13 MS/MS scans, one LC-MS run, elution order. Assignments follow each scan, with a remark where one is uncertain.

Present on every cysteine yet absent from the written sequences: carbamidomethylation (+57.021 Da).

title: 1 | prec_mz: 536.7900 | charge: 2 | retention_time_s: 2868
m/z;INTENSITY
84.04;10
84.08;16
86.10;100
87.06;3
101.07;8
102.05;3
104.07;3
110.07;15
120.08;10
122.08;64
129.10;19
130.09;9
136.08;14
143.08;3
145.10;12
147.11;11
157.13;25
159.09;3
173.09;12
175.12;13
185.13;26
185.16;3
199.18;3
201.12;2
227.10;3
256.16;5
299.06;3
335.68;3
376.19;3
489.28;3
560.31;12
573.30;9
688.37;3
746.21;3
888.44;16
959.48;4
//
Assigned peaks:
y1 +R 175.12
y3 +NS 376.19
y4 +L 489.28
y5 +A 560.31
y6 +Q 688.37
y8 +AE 888.44
y9 +A 959.48
b2 +IA 185.13
b3 +A 256.16
y6-H2O^2 335.68
a2 157.13
int(AA) 143.08
Imm-E-H2O 84.04
Imm-L/I 86.10
Imm-N 87.06
Imm-Q 101.07
Imm-E 102.05
Suggested sequence: IAAEQALNSR
Conf.: 99%
Runners-up: -
Elemental formula: C44H77N15O16 | Theoretical neutral mass: 1071.5673 Da

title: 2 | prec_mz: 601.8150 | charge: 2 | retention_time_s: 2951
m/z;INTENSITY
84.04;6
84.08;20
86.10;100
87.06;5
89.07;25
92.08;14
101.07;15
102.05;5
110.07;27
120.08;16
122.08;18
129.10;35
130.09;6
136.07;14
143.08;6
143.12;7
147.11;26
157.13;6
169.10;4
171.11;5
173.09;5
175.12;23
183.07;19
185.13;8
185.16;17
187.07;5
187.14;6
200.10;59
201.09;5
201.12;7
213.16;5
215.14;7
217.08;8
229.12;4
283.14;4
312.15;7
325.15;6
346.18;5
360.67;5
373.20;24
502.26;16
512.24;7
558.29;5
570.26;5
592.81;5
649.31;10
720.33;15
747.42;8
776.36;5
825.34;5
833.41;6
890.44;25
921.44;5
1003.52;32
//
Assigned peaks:
y1 +R 175.12
y4 +SYS 512.24
y5 +H 649.31
y5^2 325.15
y6 +A 720.33
y6^2 360.67
y7 +L 833.41
y8 +G 890.44
y9 +L 1003.52
y9^2 502.26
b2 +AQ 200.10
b2-NH3 183.07
prec-H2O^2 592.81
int(LG-CO) 143.12
int(LA-CO) 157.13
int(LG) 171.11
int(LA) 185.13
Imm-Q-NH3 84.04
Imm-L/I 86.10
Imm-Q 101.07
Imm-H 110.07
Imm-Y 136.07
Suggested sequence: AQLGLAHSYSR
Conf.: 99%
Runners-up: -
Elemental formula: C52H83N17O16 | Theoretical neutral mass: 1201.6204 Da

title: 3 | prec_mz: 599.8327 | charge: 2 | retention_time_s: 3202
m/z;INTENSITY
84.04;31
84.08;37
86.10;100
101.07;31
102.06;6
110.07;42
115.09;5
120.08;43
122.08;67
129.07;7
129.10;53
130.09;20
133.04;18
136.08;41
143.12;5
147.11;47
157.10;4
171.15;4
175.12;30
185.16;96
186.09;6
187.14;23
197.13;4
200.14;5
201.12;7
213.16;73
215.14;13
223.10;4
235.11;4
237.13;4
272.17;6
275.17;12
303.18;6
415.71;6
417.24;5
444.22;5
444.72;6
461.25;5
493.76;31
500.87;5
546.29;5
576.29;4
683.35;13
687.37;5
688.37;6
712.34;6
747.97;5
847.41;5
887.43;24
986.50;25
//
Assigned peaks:
y1 +K 147.11
y2 +Q 275.17
y4 +AA 417.24
y5 +E 546.29
y6 +H 683.35
y7^2 +F 415.71
y8 +G 887.43
y8^2 444.22
y9 +V 986.50
y9^2 493.76
b2 +VI 213.16
y1-H2O 129.10
y1-NH3 130.09
a2 185.16
int(VG) 157.10
Imm-E-H2O 84.04
Imm-K-NH3 84.08
Imm-L/I 86.10
Imm-Q 101.07
Imm-E 102.06
Imm-H 110.07
Imm-F 120.08
Suggested sequence: VIVGFHEAAQK
Conf.: 99%
Runners-up: -
Elemental formula: C55H87N15O15 | Theoretical neutral mass: 1197.6506 Da

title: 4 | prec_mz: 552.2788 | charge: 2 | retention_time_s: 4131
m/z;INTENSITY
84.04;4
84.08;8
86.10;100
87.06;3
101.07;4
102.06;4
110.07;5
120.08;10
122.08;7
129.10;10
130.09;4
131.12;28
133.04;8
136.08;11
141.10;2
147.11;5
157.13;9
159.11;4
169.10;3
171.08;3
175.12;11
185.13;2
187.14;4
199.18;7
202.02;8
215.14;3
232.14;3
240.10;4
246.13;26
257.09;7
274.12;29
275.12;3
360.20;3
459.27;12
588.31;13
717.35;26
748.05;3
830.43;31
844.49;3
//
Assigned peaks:
y1 +R 175.12
y2 +G 232.14
y3 +Q 360.20
y4 +V 459.27
y5 +E 588.31
y6 +E 717.35
y7 +I 830.43
b2 +LC 274.12
a2 246.13
Imm-E-H2O 84.04
Imm-L/I 86.10
Imm-Q 101.07
Imm-E 102.06
Imm-C(cam) 133.04
Suggested sequence: LCIEEVQGR
Conf.: 99%
Runners-up: -
Elemental formula: C45H78N14O16S | Theoretical neutral mass: 1102.5441 Da

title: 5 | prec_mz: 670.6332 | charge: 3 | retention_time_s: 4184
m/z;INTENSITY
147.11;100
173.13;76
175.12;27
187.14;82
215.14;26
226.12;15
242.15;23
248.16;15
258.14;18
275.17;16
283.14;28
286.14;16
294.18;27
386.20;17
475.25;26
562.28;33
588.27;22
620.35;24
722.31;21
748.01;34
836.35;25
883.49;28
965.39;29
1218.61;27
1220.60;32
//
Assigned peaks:
y1 +K 147.11
y2 +Q 275.17
y4 +AE 475.25
y5 +S 562.28
y6 +C 722.31
y7 +N 836.35
y8 +E 965.39
b2 +TL 215.14
y2-NH3 258.14
y3-H2O 386.20
a2 187.14
Suggested sequence: TLGPGCSASTLENCSAEQK
Conf.: 90%
Runners-up: -
Elemental formula: C79H132N24O33S2 | Theoretical neutral mass: 2008.8830 Da

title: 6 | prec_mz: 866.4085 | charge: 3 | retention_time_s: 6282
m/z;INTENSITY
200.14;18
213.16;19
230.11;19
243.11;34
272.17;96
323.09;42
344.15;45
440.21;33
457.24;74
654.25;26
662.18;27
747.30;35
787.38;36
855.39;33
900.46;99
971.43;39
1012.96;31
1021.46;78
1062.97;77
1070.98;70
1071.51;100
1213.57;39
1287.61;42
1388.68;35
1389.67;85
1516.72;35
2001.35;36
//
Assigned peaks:
y2 +PR 272.17
y7 787.38
y8 +L 900.46
y13 1516.72
y18^2 1021.46
y19^2 +V 1070.98
b3 +TAG 230.11
b4 +N 344.15
b5 +I 457.24
b5-NH3 440.21
int(IV) 213.16
int(AGN) 243.11
Suggested sequence: TAGNIVTGDDHQTQCVLNCGALPR
Conf.: 90%
Runners-up: -
Elemental formula: C105H173N35O38S2 | Theoretical neutral mass: 2596.2122 Da

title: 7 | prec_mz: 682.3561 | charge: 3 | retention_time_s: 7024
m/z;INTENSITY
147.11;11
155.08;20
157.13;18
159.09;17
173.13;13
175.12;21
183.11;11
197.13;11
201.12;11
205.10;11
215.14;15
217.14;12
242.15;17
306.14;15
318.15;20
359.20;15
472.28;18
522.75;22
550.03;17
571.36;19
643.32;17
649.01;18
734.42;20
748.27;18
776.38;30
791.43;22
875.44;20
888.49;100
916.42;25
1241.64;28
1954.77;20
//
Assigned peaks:
y1 +R 175.12
y3 +SP 359.20
y4 +L 472.28
y5 +V 571.36
y6 +Y 734.42
y7 +G 791.43
y8 +P 888.49
b8 916.42
int(PGY) 318.15
Suggested sequence: LKDISDEDIQPGYVLSPR
Conf.: 90%
Runners-up: -
Elemental formula: C90H145N23O31 | Theoretical neutral mass: 2044.0477 Da

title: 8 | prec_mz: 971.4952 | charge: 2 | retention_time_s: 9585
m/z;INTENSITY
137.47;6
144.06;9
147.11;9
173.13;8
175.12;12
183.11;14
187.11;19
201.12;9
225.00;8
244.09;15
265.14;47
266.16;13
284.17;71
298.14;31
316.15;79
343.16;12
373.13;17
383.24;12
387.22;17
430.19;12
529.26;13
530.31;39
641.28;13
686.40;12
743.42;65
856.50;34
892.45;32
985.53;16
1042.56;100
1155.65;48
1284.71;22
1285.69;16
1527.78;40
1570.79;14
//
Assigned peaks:
y1 +K 147.11
y2 +H 284.17
y3 +V 383.24
y4 +F 530.31
y6 +GV 686.40
y7 +G 743.42
y8 +I 856.50
y9 +E 985.53
y10 +G 1042.56
y11 +L 1155.65
y12 +E 1284.71
y14 +NE 1527.78
b2 +VT 201.12
b3 +D 316.15
b5 +VN 529.26
y2-H2O 266.16
b2-H2O 183.11
b3-H2O 298.14
b6-NH3 641.28
a2 173.13
int(NE) 244.09
int(VNE) 343.16
int(NEE) 373.13
int(TDVN) 430.19
Suggested sequence: VTDVNEELGEIGGVFVHK
Conf.: 99%
Runners-up: -
Elemental formula: C86H136N22O29 | Theoretical neutral mass: 1940.9844 Da

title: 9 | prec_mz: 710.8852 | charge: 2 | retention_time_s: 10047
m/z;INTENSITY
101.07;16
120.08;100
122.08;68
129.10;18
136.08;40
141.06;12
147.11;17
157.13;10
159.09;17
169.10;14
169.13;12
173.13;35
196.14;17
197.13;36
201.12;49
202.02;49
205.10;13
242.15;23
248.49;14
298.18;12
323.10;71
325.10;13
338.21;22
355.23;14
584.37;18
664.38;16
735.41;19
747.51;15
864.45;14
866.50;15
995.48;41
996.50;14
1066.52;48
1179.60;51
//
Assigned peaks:
y6 664.38
y7 +A 735.41
y8 +E 864.45
y9 +M 995.48
y10 +A 1066.52
y11 +L 1179.60
b2 +QL 242.15
b3 +L 355.23
b3-NH3 338.21
a1 101.07
Imm-Y 136.08
Suggested sequence: QLLAMEAYAAALR
Conf.: 99%
Runners-up: -
Elemental formula: C63H105N17O18S | Theoretical neutral mass: 1419.7544 Da

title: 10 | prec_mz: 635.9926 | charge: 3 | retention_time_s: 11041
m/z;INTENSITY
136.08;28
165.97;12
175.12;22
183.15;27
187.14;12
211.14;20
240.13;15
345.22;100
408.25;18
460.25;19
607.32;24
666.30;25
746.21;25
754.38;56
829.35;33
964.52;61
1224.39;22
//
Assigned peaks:
y1 +R 175.12
y3 +GL 345.22
y4 +D 460.25
y5 +F 607.32
y6 +F 754.38
y8 +PI 964.52
b5 666.30
b6 +Y 829.35
int(LP-CO) 183.15
int(LP) 211.14
Imm-Y 136.08
Suggested sequence: LDYHHYLPIFFDGLR
Conf.: 50%
Runners-up: LDYHHYLPIFFDGIR, 50%
The sequence fits with Ile and with Leu.

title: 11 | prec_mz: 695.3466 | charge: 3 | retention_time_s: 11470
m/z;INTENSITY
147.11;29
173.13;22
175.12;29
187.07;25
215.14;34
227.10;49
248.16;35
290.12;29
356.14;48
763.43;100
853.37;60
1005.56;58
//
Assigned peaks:
y1 +K 147.11
y2 +T 248.16
y7 763.43
y9 +EI 1005.56
b2 +GE 187.07
b7 853.37
int(LT) 215.14
int(PE) 227.10
int(SAM) 290.12
int(PEE) 356.14
Suggested sequence: GEEKDFFPEEISAMILTK
Conf.: 90%
Runners-up: -
Elemental formula: C94H146N20O31S | Theoretical neutral mass: 2083.0184 Da

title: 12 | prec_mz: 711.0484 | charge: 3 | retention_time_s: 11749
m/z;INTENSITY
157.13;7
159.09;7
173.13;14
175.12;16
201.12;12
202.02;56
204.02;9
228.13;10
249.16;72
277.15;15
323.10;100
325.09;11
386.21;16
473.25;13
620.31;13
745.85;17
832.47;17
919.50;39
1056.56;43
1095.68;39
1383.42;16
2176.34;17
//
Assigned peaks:
y1 +R 175.12
y3 +PN 386.21
y4 +S 473.25
y5 +F 620.31
y7 +LV 832.47
y8 +S 919.50
y9 +H 1056.56
b2 +LY 277.15
a2 249.16
int(SL-CO) 173.13
int(SL) 201.12
Suggested sequence: LYSLDAGEIIHSLVFSPNR
Conf.: 90%
Runners-up: -
Elemental formula: C97H151N25O29 | Theoretical neutral mass: 2130.1110 Da

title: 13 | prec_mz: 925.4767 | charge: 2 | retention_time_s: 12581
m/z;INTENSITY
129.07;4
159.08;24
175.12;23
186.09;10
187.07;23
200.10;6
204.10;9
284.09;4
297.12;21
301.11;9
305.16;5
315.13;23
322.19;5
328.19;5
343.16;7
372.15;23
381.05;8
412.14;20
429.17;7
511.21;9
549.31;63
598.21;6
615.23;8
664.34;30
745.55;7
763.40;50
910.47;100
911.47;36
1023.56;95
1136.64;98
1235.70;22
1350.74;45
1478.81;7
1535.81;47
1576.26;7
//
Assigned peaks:
y1 +R 175.12
y2 +F 322.19
y4 +NI 549.31
y5 +D 664.34
y6 +V 763.40
y7 +F 910.47
y8 +L 1023.56
y9 +L 1136.64
y10 +V 1235.70
y11 +D 1350.74
y12 +Q 1478.81
y13 +G 1535.81
b2 +DA 187.07
b3 +Q 315.13
b4 +G 372.15
b6 +QD 615.23
y2-NH3 305.16
b3-H2O 297.12
b6-NH3 598.21
a2 159.08
int(QG) 186.09
int(AQ) 200.10
int(GQD) 301.11
int(DVL) 328.19
int(QDV) 343.16
int(QGQD) 429.17
Suggested sequence: DAQGQDVLLFVDNIFR
Conf.: 99%
Runners-up: -
Elemental formula: C83H128N22O26 | Theoretical neutral mass: 1848.9370 Da

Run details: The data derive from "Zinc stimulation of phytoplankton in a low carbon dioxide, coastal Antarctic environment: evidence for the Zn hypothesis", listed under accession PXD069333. Shipboard incubation experiments with natural coastal Antarctic phytoplankton communities tested whether zinc, iron and vitamin B12 limit growth. Seawater was amended with iron, zinc, B12, combinations, or the iron chelator desferrioxamine B, and the biomass was analysed by metaproteomics to detect zinc and iron stress proteins. Sample details: organism: marine phytoplankton community (marine metagenome); material: seawater particulate biomass on GFF filter; setting: coastal Antarctic surface ocean, shipboard incubation. Protein digestion was performed with trypsin. The instrument used was Orbitrap Fusion.